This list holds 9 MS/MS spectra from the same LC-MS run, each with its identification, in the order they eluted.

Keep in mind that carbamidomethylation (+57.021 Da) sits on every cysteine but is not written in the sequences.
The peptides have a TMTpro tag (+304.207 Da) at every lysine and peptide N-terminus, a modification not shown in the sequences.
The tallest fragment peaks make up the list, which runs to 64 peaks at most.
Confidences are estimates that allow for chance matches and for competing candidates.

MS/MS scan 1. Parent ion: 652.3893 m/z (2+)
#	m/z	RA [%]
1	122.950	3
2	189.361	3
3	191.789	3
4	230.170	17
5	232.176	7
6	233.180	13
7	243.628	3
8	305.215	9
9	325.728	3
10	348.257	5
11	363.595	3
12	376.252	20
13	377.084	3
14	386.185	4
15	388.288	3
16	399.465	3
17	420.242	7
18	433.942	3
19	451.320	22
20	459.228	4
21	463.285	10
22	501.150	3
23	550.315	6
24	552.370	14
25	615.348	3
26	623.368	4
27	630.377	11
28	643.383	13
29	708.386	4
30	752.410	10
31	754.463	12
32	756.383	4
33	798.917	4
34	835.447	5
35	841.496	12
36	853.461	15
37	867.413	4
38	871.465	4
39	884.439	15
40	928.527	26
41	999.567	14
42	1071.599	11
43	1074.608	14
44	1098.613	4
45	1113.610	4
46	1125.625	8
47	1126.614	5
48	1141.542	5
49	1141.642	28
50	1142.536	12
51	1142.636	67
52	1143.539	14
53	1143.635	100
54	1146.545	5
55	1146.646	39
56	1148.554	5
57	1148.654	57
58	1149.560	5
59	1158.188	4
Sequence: ASSTTTK
ID confidence: very strong, 99%
Assigned peaks: 305.215 [intact tag], 348.257 [a1], 376.252 [b1], 451.320 [y1], 463.285 [b2], 550.315 [b3], 552.370 [y2], 643.383 [precursor-H2O^2], 752.410 [b5], 754.463 [y4], 835.447 [b6-H2O], 841.496 [y5], 853.461 [b6], 928.527 [y6]

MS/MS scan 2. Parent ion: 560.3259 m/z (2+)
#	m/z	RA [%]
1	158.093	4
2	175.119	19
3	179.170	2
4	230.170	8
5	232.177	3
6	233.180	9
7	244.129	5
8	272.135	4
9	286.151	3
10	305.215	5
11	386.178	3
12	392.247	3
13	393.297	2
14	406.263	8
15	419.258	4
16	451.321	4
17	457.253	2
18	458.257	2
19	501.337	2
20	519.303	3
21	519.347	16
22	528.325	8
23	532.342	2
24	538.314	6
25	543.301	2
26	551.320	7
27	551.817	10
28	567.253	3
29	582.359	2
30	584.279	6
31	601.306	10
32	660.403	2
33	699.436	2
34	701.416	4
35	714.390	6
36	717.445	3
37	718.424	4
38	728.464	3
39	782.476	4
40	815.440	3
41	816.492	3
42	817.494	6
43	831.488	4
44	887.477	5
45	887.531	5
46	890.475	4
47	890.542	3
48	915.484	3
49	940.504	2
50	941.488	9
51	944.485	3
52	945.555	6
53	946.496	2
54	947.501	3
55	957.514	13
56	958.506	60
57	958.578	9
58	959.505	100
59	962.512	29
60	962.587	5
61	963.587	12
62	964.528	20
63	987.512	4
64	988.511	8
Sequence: TLPTNNR
ID confidence: strong, 95%
Assigned peaks: 158.093 [y1-NH3], 175.119 [y1], 272.135 [y2-NH3], 305.215 [intact tag], 386.178 [y3-NH3], 406.263 [b1], 501.337 [b2-H2O], 519.347 [b2], 551.320 [precursor-H2O^2], 551.817 [precursor-NH3^2], 584.279 [y5-NH3], 601.306 [y5], 699.436 [b4-H2O], 714.390 [y6], 717.445 [b4], 831.488 [b5]

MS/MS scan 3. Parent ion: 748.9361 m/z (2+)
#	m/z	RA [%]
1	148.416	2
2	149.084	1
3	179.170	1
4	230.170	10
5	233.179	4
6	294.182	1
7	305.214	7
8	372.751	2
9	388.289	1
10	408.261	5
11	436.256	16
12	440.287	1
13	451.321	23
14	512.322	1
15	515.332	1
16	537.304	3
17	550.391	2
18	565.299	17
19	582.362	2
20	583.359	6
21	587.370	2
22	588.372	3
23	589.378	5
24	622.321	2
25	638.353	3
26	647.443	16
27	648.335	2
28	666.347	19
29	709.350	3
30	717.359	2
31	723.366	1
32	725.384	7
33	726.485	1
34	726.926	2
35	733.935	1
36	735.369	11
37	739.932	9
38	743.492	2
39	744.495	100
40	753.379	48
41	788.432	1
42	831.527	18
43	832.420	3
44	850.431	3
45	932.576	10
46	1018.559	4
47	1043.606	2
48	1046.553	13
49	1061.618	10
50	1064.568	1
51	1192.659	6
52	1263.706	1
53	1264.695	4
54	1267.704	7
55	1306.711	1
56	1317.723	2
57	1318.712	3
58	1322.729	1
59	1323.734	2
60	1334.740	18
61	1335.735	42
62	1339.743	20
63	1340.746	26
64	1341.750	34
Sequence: METSPPVK
ID confidence: very strong, 99%
Assigned peaks: 294.182 [internal PPV], 305.214 [intact tag], 372.751 [y4^2], 408.261 [a1], 436.256 [b1], 451.321 [y1], 537.304 [a2], 550.391 [y2], 565.299 [b2], 638.353 [a3], 647.443 [y3], 648.335 [b3-H2O], 666.347 [b3], 725.384 [a4], 726.485 [y4-H2O], 735.369 [b4-H2O], 739.932 [precursor-H2O^2], 744.495 [y4], 753.379 [b4], 831.527 [y5], 832.420 [b5-H2O], 850.431 [b5], 932.576 [y6], 1018.559 [a7], 1043.606 [y7-H2O], 1046.553 [b7], 1061.618 [y7]

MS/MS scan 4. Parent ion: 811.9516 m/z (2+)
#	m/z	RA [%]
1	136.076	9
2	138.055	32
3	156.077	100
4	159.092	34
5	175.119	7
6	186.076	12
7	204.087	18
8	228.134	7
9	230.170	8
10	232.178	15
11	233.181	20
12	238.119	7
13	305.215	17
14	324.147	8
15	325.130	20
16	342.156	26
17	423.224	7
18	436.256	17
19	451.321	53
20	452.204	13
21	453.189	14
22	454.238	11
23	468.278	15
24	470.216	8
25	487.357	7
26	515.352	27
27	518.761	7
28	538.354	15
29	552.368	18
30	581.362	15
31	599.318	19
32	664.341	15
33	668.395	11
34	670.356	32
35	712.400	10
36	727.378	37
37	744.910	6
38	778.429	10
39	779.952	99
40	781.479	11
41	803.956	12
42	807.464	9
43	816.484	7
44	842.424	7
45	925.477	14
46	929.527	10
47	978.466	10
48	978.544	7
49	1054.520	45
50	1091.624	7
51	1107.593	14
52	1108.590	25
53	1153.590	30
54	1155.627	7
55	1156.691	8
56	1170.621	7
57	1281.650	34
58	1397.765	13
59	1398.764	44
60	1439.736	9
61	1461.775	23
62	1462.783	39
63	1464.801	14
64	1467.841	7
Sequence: YLSLM(+15.99)EDK
ID confidence: strong, 90%
Assigned peaks: 136.076 [Y immonium], 305.215 [intact tag], 451.321 [y1], 468.278 [b1], 581.362 [b2], 668.395 [b3], 778.429 [y4-CH4SO], 779.952 [precursor-CH4SO^2], 781.479 [b4], 842.424 [y4], 978.544 [y6-CH4SO], 1091.624 [y7-CH4SO], 1108.590 [b7-CH4SO], 1155.627 [y7]

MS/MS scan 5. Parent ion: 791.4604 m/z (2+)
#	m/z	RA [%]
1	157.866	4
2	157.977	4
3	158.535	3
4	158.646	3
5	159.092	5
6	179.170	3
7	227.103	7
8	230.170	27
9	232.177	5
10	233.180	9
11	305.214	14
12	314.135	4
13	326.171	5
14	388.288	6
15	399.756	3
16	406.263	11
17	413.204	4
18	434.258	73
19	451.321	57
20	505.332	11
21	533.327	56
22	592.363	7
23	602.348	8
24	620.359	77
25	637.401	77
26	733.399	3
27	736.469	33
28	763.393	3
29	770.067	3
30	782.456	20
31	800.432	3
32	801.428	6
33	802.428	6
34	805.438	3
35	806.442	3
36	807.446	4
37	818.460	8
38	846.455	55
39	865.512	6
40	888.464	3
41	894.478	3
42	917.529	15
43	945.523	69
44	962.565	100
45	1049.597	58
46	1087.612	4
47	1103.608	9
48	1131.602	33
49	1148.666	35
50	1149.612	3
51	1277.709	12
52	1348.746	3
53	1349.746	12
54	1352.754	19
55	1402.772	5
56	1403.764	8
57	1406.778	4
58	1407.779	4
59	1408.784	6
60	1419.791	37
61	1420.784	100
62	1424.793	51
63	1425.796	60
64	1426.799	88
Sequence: EVSPEVWK
ID confidence: very strong, 99%
Assigned peaks: 159.092 [W immonium], 227.103 [internal PE], 305.214 [intact tag], 314.135 [internal SPE], 326.171 [internal PEV], 406.263 [a1], 413.204 [internal VSPE], 434.258 [b1], 451.321 [y1], 505.332 [a2], 533.327 [b2], 592.363 [a3], 602.348 [b3-H2O], 620.359 [b3], 637.401 [y2], 736.469 [y3], 782.456 [precursor-H2O^2], 818.460 [a5], 846.455 [b5], 865.512 [y4], 917.529 [a6], 945.523 [b6], 962.565 [y5], 1049.597 [y6], 1103.608 [a7], 1131.602 [b7], 1148.666 [y7]

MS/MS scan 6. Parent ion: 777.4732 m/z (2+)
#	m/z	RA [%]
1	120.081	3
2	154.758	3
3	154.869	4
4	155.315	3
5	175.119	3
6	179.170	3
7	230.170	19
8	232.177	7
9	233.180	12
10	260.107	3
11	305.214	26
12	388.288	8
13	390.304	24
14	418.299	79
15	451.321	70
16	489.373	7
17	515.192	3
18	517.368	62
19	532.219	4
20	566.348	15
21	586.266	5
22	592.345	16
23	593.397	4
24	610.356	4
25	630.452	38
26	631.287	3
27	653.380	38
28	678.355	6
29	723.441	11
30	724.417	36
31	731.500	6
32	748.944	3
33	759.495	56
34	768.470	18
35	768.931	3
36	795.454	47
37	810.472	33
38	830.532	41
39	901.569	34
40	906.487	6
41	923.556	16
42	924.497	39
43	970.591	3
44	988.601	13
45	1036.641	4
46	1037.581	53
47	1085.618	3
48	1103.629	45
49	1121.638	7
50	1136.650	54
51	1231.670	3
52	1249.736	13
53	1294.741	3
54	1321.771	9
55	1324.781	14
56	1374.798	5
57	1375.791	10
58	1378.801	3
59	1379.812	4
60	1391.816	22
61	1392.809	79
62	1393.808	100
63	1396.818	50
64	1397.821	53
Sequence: LVLEAASDK
ID confidence: very strong, 99%
Assigned peaks: 305.214 [intact tag], 390.304 [a1], 418.299 [b1], 451.321 [y1], 489.373 [a2], 517.368 [b2], 566.348 [y2], 630.452 [b3], 653.380 [y3], 724.417 [y4], 731.500 [a4], 759.495 [b4], 768.470 [precursor-H2O^2], 795.454 [y5], 830.532 [b5], 901.569 [b6], 906.487 [y6-H2O], 924.497 [y6], 970.591 [b7-H2O], 988.601 [b7], 1037.581 [y7], 1085.618 [b8-H2O], 1103.629 [b8], 1136.650 [y8]

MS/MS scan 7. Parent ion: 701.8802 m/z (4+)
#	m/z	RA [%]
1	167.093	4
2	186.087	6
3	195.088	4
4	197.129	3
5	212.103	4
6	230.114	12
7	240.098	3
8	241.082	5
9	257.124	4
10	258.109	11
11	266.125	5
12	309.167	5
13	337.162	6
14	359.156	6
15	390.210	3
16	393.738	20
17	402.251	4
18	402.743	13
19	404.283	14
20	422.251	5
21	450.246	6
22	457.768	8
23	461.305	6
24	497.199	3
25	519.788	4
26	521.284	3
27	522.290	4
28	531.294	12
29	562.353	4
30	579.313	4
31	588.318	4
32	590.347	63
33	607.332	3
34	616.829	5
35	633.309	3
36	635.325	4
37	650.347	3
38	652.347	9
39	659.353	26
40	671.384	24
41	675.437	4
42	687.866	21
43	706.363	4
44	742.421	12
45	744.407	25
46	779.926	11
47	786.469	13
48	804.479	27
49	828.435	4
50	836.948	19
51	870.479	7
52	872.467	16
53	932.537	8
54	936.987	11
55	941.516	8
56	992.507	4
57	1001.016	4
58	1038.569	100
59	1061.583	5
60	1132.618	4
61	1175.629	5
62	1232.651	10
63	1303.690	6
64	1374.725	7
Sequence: VGELTQEANALAAGHPAQAPAINTR
ID confidence: very strong, 99%
Assigned peaks: 167.093 [internal GH-CO], 186.087 [internal AN], 195.088 [internal GH], 212.103 [internal TQ-H2O], 230.114 [internal TQ], 240.098 [internal QE-H2O], 257.124 [internal ANA], 258.109 [internal QE], 266.125 [internal AGH], 337.162 [internal AAGH], 359.156 [internal TQE], 390.210 [y3], 404.283 [b1], 461.305 [b2], 519.788 [y10^2], 562.353 [a3], 579.313 [y11-H2O^2], 588.318 [y11^2], 590.347 [b3], 616.829 [y12^2], 652.347 [y13^2], 671.384 [y6], 687.866 [y14^2], 742.421 [y7], 744.407 [y15^2], 779.926 [y16^2], 786.469 [b5-H2O], 804.479 [b5], 828.435 [y17-NH3^2], 836.948 [y17^2], 870.479 [y8], 872.467 [y18^2], 932.537 [b6], 936.987 [y19^2], 941.516 [y9], 992.507 [y20-NH3^2], 1001.016 [y20^2], 1038.569 [y10], 1061.583 [b7], 1132.618 [b8], 1175.629 [y11], 1232.651 [y12], 1303.690 [y13], 1374.725 [y14]

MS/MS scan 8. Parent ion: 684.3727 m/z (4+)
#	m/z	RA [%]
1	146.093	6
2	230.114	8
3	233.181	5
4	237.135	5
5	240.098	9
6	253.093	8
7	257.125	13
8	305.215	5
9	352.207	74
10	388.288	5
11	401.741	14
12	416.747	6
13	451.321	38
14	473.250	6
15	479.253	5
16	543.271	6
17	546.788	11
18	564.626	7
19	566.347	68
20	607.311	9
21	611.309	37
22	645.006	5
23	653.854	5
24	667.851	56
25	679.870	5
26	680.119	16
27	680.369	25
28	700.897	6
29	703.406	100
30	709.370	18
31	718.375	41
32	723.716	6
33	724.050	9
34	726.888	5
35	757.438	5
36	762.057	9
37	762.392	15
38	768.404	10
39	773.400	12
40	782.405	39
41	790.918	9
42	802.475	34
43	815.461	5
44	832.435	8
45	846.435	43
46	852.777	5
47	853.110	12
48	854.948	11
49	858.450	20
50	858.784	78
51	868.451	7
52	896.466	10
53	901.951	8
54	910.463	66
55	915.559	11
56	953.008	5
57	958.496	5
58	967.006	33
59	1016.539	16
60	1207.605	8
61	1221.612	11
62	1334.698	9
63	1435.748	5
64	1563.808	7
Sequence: LREEMEEITQQQLVHDK
ID confidence: very strong, 99%
Assigned peaks: 230.114 [internal TQ], 237.135 [internal VH], 253.093 [internal HD], 257.125 [internal QQ], 305.215 [intact tag], 352.207 [y3^2], 401.741 [y4^2], 416.747 [b4^2], 451.321 [y1], 546.788 [b6^2], 566.347 [y2], 611.309 [b7^2], 667.851 [b8^2], 679.870 [precursor-H2O^4], 680.119 [precursor-NH3^4], 680.369 [precursor-NH3^4 iso1], 700.897 [y9^2], 703.406 [y3], 709.370 [b9-H2O^2], 718.375 [b9^2], 723.716 [b15^3], 724.050 [b15^3 iso1], 757.438 [y10^2], 762.057 [b16^3], 762.392 [b16^3 iso1], 773.400 [b10-H2O^2], 782.405 [b10^2], 802.475 [y4], 815.461 [b4-NH3], 846.435 [b11^2], 901.951 [b12-NH3^2], 910.463 [b12^2], 915.559 [y5], 958.496 [b13-NH3^2], 967.006 [b13^2], 1016.539 [b14^2], 1221.612 [b7], 1334.698 [b8], 1435.748 [b9], 1563.808 [b10]

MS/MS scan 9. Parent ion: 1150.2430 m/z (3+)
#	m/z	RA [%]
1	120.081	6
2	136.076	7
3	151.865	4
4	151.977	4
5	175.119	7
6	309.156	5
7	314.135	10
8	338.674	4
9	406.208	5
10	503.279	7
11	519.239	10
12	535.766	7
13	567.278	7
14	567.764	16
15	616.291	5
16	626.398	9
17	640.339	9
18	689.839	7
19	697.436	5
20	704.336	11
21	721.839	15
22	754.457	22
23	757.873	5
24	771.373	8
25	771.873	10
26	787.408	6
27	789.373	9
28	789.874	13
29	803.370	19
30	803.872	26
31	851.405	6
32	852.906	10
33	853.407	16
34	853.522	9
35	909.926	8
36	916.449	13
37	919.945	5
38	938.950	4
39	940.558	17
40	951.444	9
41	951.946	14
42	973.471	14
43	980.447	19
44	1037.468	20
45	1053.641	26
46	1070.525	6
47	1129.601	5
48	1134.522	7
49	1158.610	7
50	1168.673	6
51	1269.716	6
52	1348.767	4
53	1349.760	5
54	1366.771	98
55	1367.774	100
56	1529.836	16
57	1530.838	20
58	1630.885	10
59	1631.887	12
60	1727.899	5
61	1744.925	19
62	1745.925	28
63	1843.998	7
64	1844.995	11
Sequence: M(+15.99)DHFEGPPPNYVNTYPTDLSVGAGPAILR
ID confidence: very strong, 99%
Assigned peaks: 120.081 [F immonium], 136.076 [Y immonium], 175.119 [y1], 309.156 [internal PPN], 314.135 [internal PTD], 406.208 [internal PPPN], 503.279 [b2-CH4SO], 519.239 [b6^2], 567.278 [b2], 567.764 [b7^2], 616.291 [b8^2], 626.398 [y6], 640.339 [b3-CH4SO], 697.436 [y7], 704.336 [b3], 721.839 [b10^2], 754.457 [y8], 787.408 [b4-CH4SO], 803.370 [b11^2], 803.872 [b11^2 iso1], 851.405 [b4], 852.906 [b12^2], 853.407 [b12^2 iso1], 853.522 [y9], 909.926 [b13^2], 916.449 [b5-CH4SO], 940.558 [y10], 951.444 [b14-H2O^2], 951.946 [b14-NH3^2], 973.471 [b6-CH4SO], 980.447 [b5], 1037.468 [b6], 1053.641 [y11], 1070.525 [b7-CH4SO], 1134.522 [b7], 1168.673 [y12], 1269.716 [y13], 1348.767 [y14-H2O], 1349.760 [y14-H2O iso1], 1366.771 [y14], 1367.774 [y14 iso1], 1529.836 [y15], 1530.838 [y15 iso1], 1630.885 [y16], 1631.887 [y16 iso1], 1727.899 [y17-NH3], 1744.925 [y17], 1745.925 [y17 iso1], 1843.998 [y18], 1844.995 [y18 iso1]

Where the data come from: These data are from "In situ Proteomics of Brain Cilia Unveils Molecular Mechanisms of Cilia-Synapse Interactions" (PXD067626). The sample derives from Mus musculus. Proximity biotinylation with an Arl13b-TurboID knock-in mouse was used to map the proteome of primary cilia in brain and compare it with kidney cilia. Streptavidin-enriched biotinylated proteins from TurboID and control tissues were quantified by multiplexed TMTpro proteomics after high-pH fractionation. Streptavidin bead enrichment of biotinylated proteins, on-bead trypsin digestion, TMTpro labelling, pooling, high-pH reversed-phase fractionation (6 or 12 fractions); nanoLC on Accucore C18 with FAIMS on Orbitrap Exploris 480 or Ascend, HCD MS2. Recorded for this sample: extract: streptavidin-enriched biotinylated proteins; fraction: fraction 6. The peptides come from proteins digested with trypsin. Fragmentation by HCD.